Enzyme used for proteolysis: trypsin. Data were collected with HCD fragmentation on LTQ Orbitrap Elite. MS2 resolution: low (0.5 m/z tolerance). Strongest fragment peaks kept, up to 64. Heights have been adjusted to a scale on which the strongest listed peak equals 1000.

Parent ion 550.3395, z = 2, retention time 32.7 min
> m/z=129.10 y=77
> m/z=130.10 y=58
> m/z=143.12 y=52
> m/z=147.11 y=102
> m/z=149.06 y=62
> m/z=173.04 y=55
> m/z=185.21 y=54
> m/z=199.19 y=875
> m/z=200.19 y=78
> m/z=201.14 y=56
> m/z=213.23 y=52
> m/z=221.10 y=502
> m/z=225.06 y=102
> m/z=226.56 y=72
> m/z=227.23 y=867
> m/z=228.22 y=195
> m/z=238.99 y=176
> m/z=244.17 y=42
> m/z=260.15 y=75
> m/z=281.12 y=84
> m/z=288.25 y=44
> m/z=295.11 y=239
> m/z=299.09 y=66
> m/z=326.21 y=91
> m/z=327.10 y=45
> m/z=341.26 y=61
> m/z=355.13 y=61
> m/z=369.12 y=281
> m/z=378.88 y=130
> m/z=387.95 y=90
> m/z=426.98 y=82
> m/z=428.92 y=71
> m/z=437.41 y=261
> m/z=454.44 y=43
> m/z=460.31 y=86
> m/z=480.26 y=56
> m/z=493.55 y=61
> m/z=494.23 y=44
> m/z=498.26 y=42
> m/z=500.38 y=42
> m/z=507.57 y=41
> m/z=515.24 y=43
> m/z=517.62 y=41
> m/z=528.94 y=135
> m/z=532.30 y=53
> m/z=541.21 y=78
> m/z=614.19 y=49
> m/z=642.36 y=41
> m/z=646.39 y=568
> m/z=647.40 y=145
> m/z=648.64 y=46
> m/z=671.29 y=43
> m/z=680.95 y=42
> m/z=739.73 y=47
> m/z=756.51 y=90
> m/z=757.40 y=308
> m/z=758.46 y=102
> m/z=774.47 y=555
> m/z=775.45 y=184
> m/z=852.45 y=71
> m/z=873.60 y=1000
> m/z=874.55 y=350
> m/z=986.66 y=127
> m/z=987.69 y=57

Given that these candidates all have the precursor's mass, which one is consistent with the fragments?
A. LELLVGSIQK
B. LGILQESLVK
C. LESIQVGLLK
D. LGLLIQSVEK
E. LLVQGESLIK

E fits best. Count the b and y ions that match: 6 for A, 4 for B, 6 for C, 3 for D and 14 for E.

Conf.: 0.99
Peak assignments: [(147.11, "y1"), (260.15, "y2"), (460.31, "y4"), (295.11, "y5²⁺"), (646.39, "y6"), (774.47, "y7"), (387.95, "y7²⁺"), (873.60, "y8"), (986.66, "y9"), (227.23, "b2"), (326.21, "b3"), (454.44, "b4"), (129.10, "y1-H2O"), (756.51, "y7-H2O"), (757.40, "y7-NH3"), (378.88, "y7-H2O²⁺"), (199.19, "a2"), (437.41, "y8²⁺ or b4-NH3"), (647.40, "y6 M+1"), (758.46, "y7-NH3 M+1"), (775.45, "y7 M+1"), (874.55, "y8 M+1"), (987.69, "y9 M+1")]